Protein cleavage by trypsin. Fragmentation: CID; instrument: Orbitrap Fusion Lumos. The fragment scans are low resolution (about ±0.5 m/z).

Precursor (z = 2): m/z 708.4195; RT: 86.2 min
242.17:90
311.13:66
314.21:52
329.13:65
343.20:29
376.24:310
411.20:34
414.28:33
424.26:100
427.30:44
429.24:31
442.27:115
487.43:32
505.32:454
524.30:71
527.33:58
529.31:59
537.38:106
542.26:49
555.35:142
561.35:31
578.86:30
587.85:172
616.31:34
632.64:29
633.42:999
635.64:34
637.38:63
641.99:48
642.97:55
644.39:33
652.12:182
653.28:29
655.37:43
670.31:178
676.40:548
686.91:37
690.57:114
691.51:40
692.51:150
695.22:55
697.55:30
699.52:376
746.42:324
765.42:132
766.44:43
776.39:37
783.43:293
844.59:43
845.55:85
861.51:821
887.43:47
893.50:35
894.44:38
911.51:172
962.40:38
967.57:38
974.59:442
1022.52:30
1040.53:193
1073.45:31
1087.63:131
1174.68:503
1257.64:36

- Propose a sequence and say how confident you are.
  IQSLLDIQEK(+229.16)
Confidence: almost certain

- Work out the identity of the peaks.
  b2 242.17 | b3-H2O 311.13 | b3 329.13 | y1 376.24 | a4 414.28 | b4-H2O 424.26 | b4 442.27 | y2 505.32 | a5 527.33 | b5-H2O 537.38 | b5 555.35 | y8++ 587.85 | y3-NH3 616.31 | y3 633.42 | y9++ 652.12 | b6 670.31 | precursor-H2O++ 699.52 | y4 746.42 | b7-H2O 765.42 | b7 783.43 | y5 861.51 | b8-H2O 893.50 | b8-NH3 894.44 | b8 911.51 | y6 974.59 | b9-H2O 1022.52 | b9 1040.53 | y7 1087.63 | y8 1174.68

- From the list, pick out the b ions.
  b2, b3, b4, b5, b6, b7, b8 and b9.

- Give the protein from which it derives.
  Ubiquitin carboxyl-terminal hydrolase 7 (USP7, Q93009), residues 1024 to 1033.